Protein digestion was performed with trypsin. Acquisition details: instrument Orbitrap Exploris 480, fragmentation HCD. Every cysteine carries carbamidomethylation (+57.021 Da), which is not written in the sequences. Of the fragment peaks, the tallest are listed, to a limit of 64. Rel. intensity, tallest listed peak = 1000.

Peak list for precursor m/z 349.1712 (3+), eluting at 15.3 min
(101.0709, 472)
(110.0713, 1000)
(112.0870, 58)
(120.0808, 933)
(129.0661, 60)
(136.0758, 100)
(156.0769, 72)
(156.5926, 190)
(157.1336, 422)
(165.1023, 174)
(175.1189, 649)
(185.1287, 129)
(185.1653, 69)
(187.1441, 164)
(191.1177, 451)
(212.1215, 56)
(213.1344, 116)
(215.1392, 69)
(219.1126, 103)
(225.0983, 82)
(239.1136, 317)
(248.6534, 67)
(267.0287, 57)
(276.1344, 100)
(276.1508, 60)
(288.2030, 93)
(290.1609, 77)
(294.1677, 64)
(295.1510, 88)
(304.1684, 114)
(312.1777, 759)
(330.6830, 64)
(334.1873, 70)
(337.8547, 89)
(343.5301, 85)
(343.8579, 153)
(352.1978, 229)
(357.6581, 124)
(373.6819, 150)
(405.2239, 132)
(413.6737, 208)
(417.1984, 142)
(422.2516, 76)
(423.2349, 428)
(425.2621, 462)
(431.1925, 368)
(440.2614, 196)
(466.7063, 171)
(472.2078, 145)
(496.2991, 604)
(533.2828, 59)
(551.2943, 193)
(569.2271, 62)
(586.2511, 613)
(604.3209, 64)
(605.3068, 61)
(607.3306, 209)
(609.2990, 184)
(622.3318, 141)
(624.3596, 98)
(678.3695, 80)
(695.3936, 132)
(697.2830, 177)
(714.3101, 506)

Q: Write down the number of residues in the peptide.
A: Residue count: 8.

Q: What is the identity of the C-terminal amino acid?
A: Arginine, R.

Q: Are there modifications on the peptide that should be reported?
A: No modifications to list.

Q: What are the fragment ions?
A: immonium Q 101.0709, immonium H 110.0713, immonium R-NH3 112.0870, immonium F 120.0808, y2++ 156.5926, a2 157.1336, y1 175.1189, b2 185.1287, int AF-CO 191.1177, int AF 219.1126, int FQ 276.1344, y2-H2O 294.1677, y2-NH3 295.1510, y2 312.1777, y5++ 357.6581, y6++ 431.1925, y7++ 466.7063, y3 472.2078, y4-NH3 569.2271, y4 586.2511, y5-NH3 697.2830, y5 714.3101

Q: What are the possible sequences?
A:
#1 LAFQNCHR, 0.99
Looks chimeric with: HTLAQALHR, 3+, precursor 349.53. Ions: b2 239.1136, b3 352.1978, b4 423.2349, y3 425.2621, y4 496.2991, b5 551.2943, b6 622.3318, y5 624.3596, y6 695.3936